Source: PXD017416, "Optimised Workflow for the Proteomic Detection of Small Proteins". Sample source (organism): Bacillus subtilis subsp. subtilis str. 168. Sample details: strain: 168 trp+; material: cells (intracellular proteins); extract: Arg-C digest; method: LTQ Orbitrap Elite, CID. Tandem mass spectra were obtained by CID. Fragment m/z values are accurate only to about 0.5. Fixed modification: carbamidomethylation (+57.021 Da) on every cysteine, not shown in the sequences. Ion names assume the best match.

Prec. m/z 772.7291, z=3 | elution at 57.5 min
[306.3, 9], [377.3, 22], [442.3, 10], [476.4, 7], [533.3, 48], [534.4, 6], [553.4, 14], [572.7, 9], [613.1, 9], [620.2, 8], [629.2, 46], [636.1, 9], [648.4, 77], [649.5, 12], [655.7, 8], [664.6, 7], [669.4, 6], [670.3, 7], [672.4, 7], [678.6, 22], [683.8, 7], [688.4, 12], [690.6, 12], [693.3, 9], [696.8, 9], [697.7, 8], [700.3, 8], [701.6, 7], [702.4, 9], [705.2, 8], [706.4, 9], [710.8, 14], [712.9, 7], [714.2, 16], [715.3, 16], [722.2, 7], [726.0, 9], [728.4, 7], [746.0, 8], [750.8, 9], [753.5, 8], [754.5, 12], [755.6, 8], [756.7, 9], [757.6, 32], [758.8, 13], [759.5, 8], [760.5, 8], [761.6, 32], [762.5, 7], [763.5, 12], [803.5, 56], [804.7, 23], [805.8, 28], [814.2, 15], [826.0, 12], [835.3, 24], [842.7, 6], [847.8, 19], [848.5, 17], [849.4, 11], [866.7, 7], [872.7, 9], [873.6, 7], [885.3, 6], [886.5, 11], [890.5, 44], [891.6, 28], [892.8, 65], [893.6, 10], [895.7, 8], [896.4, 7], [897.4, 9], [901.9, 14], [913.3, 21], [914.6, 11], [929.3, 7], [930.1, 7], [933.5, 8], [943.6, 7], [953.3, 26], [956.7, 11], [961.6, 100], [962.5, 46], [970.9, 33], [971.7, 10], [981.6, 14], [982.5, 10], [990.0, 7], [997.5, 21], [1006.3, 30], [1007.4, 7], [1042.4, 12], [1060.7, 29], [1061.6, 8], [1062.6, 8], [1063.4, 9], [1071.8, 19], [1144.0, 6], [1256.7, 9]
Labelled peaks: 306.3 -> y(2) +MR, 377.3 -> y(3) +A, 476.4 -> y(4) +V, 533.3 -> y(5) +G, 648.4 -> y(6) +D, 761.6 -> y(7) +L, 890.5 -> y(8) +E, 961.6 -> y(9) +A, 1060.7 -> y(10) +V, 757.6 -> y(14)^2+, 814.2 -> y(15)^2+ +L, 803.5 -> b(7), 1256.7 -> b(11), 629.2 -> b(11)^2+, 678.6 -> b(12)^2+ +V, 714.2 -> b(13)^2+ +A, 835.3 -> b(15)^2+ +EL, 892.8 -> b(16)^2+ +D, 970.9 -> b(18)^2+ +GV, 1006.3 -> b(19)^2+ +A, 1071.8 -> b(20)^2+ +M, 943.6 -> y(9)-H2O, 672.4 -> b(6)-H2O, 669.4 -> b(12)-H2O^2+, 534.4 -> y(5) M+1, 649.5 -> y(6) M+1, 762.5 -> y(7) M+1, 804.7 -> b(7) M+1, 891.6 -> y(8) M+1, 962.5 -> y(9) M+1, 1061.6 -> y(10) M+1
Interpretation: TEMKISLPENLVAELDGVAMR, confident
Elemental formula: C99H170N26O33S2 | Calculated mass: 2315.1865 Da | Mass error: -9.1 ppm | Bonds covered: 12 of 20 | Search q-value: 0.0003 | Protein match: Antitoxin EndoAI (ndoAI, P96621) | Residues the ladder does not order: T1-S6, P8-L11